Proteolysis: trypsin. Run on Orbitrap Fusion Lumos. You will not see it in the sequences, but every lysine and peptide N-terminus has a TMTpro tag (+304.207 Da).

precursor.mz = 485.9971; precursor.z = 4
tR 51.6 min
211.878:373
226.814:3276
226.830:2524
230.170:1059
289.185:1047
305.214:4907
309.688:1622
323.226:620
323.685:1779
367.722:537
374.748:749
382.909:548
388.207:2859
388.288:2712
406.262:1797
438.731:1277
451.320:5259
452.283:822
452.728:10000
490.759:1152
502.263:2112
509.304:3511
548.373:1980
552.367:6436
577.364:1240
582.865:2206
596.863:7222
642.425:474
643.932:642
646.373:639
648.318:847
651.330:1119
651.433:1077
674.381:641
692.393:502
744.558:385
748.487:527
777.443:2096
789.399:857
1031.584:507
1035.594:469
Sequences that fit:
  FGHEEVMDDGS[-18.0106]K (0.85)
Modified residues: dehydration on S11; Elemental formula: C72[13C]14H131N17[15N]4O27S; Error: -0.1 ppm; Species: Bdellovibrio bacteriovorus; Order not fixed by the main ion series: M7-D8, G10-S11
Fragment annotation: 289.185 = y3++, 305.214 = intact tag, 323.685 = b3++, 388.207 = b4++, 451.320 = y1+, 452.283 = b1+, 452.728 = b5++, 502.263 = b6++, 509.304 = b2+, 577.364 = y3+, 674.381 = y4-H2O+, 692.393 = y4+